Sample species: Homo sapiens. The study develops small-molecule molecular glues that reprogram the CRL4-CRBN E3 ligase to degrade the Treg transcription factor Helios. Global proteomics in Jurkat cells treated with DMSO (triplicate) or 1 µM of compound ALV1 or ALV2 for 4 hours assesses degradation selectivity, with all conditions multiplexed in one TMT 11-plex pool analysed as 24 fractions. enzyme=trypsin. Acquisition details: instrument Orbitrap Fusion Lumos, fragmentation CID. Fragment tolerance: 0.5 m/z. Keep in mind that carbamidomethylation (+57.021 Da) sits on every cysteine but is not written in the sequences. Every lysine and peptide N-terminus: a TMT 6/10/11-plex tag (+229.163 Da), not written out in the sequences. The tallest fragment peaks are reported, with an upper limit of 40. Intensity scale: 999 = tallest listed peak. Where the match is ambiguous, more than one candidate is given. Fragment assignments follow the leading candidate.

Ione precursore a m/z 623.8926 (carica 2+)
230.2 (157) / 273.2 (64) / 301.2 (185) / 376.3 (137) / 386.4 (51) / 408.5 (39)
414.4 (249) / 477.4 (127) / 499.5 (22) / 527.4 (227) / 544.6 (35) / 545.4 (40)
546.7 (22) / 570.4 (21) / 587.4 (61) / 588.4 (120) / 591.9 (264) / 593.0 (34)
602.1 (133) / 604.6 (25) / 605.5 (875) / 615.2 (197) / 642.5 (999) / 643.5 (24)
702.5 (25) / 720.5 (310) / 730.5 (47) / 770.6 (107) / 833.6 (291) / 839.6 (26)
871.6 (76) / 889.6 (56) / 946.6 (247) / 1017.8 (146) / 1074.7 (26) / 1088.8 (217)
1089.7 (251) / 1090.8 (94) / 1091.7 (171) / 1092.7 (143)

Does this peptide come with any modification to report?
No modifications to list.

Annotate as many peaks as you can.
642.5 b4
605.5 y3
720.5 y4
833.6 y5
414.4 b2
946.6 y6
527.4 b3
615.2 prec-H2O++
301.2 b1
376.3 y1
477.4 y2
588.4 y3-NH3
770.6 b5
871.6 b6
273.2 a1
587.4 y3-H2O
386.4 a2
408.5 y5-H2O++
702.5 y4-H2O
643.5 b4 M+1
499.5 a3

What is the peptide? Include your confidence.
ALLDQTK (confidence 99%)

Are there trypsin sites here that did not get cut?
None present.

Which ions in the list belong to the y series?
y1, y2, y3, y4, y5 and y6.

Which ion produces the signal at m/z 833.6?
The ion y5 accounts for m/z 833.6: the last 5 residues (LDQTK), charge 1+.

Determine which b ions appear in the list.
b1, b2, b3, b4, b5 and b6.